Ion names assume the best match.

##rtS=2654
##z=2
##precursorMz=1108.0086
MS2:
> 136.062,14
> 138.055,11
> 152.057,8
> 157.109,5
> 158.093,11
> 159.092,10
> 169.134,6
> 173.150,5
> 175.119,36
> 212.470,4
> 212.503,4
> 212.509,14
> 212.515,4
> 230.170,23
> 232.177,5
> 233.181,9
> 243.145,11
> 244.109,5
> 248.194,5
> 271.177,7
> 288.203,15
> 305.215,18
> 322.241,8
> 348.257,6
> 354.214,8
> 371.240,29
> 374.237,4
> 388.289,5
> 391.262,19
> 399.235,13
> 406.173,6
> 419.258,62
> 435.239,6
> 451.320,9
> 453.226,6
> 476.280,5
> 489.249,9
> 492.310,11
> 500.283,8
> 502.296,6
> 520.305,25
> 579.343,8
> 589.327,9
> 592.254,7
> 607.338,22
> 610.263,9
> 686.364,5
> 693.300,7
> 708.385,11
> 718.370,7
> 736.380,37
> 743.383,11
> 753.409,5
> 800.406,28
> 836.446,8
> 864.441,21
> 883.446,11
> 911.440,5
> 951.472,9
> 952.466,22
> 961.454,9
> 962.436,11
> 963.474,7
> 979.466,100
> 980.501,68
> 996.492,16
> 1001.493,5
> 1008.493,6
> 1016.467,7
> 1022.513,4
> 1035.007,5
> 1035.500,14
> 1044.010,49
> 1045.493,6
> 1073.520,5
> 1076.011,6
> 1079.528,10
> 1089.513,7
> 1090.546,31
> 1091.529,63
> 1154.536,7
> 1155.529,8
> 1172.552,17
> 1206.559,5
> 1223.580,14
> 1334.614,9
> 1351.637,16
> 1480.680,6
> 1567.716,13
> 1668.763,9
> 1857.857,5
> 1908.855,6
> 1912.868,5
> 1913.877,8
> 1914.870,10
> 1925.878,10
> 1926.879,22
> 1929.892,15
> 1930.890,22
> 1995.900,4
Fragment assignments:
- 157.109: y1-H2O
- 158.093: y1-NH3
- 159.092: imm. W
- 175.119: y1
- 271.177: y2-NH3
- 288.203: y2
- 305.215: intact tag
- 371.240: y3-CH4SO
- 391.262: a1
- 419.258: b1
- 435.239: y3
- 492.310: a2
- 500.283: y4-CH4SO
- 502.296: b2-H2O
- 520.305: b2
- 579.343: a3
- 589.327: b3-H2O
- 607.338: b3
- 610.263: y10-NH3(2+)
- 686.364: y5-CH4SO
- 708.385: a4
- 718.370: b4-H2O
- 736.380: b4
- 743.383: y6-CH4SO
- 800.406: y7-CH4SO
- 836.446: a5
- 864.441: b5
- 951.472: a6
- 961.454: b6-H2O
- 962.436: b6-NH3
- 979.466: b6
- 1076.011: parent-CH4SO(2+)
- 1089.513: b7-H2O
- 1172.552: y10-CH4SO
Candidate: [+304.2071]-NTSEQDQPM[+15.9949]GGWEM[+15.9949]IR (secure, 98%)
Modified residues: a TMTpro tag on the N-terminus, oxidation on M9 and oxidation on M14
Theoretical neutral mass: 2214.0006 Da
Bonds covered: 9 of 15
Protein: Lamin-B1 (Lmnb1, P14733)
Location: 459-474

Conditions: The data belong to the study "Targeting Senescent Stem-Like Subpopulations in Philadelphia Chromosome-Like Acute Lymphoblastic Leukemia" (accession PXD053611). Source species: Mus musculus. Sample details: run type: fraction series; material: leukemia cells from xenograft; health: CRLF2-rearranged Ph-like B-cell acute lymphoblastic leukemia; treatment: ruxolitinib in vivo; extract: TiO2 phosphopeptide enrichment; mixed channels: ruxolitinib 0, 3, 7, 28, 56 days in two xenograft models; fraction: 10. Digested with trypsin. Fragmentation by HCD; spectra measured on Q Exactive HF.